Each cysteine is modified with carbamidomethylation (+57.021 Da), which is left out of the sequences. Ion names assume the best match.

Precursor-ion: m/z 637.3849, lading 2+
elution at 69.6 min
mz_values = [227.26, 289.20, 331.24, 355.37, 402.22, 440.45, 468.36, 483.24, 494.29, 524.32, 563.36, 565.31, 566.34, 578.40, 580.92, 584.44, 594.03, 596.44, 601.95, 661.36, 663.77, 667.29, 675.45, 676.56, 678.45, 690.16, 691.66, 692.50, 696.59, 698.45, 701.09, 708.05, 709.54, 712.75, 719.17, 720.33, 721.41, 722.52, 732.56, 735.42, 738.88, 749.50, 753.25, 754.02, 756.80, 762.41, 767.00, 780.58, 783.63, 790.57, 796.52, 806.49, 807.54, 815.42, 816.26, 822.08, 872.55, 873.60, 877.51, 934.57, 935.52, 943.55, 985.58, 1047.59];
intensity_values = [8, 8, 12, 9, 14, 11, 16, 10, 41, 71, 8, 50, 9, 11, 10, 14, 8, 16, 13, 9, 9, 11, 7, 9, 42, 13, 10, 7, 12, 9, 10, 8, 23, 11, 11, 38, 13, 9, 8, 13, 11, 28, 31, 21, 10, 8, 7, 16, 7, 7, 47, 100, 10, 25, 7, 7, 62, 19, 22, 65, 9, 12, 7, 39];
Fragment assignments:
331.24	y3 +GVR
494.29	y4 +Y
565.31	y5 +A
678.45	y6 +L
749.50	y7 +A
806.49	y8 +G
877.51	y9 +A
934.57	y10 +G
1047.59	y11 +L
524.32	y11²⁺
580.92	y12²⁺ +L
227.26	b2 +LL
468.36	b5 +LGA
596.44	b7 +GA
709.54	b8 +L
780.58	b9 +A
943.55	b10 +Y
578.40	b7-H2O
440.45	a5
566.34	y5+i
807.54	y8+i
935.52	y10+i
Peptide: LLLGAGALAYGVR
Certainty: high, 99%
Mods: none | Calculated monoisotopic mass: 1272.7554 Da | Mass error: -0.1 ppm | Explained intensity: 52% | Cleavages seen: 10 of 12 | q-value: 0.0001 | From protein: Prohibitin-2 (PHB2, Q5ZMN3) | Position in protein: 25-37 | Organism: Gallus gallus | Observed mass: 1272.755 Da

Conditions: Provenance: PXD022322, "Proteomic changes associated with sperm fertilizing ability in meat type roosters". Origin (species): Gallus gallus. Recorded for this sample: material: spermatozoa. Proteolysis: trypsin. The mass spectrometer was LTQ Orbitrap Velos. Fragment m/z values are accurate only to about 0.5.